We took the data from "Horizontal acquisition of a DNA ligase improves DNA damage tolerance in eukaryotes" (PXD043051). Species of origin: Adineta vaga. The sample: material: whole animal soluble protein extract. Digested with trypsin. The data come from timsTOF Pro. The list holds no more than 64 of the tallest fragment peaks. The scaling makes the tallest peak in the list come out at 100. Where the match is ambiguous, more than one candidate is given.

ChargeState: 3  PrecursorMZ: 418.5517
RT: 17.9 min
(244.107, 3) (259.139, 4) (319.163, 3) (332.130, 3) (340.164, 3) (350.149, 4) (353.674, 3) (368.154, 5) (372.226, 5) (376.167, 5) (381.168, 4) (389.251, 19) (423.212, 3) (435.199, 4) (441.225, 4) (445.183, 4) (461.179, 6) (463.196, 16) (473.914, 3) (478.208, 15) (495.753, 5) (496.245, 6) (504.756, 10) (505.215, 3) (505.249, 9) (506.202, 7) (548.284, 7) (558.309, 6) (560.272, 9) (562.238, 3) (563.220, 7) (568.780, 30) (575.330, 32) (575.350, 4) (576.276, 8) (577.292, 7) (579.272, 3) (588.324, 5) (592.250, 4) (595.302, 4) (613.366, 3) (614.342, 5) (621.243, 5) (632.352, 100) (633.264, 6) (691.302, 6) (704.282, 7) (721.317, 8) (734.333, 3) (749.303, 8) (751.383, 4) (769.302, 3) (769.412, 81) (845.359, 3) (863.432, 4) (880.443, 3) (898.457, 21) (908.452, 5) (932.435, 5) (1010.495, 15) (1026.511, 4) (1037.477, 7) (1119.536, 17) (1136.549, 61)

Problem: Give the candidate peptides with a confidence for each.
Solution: VQQEHGWLTR
Certainty: 99%
Lower-ranked matches: none in contention

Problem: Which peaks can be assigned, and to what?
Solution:
mz,ion
244.107,internal-GW
259.139,y2-NH3
340.164,b6++
372.226,y3-NH3
381.168,internal-HGW
389.251,y3
504.756,y8-H2O++
505.249,y8-NH3++
558.309,y4-NH3
568.780,y9-H2O++
575.330,y4
614.342,y5-H2O
632.352,y5
769.412,y6
880.443,y7-H2O
898.457,y7
1026.511,y8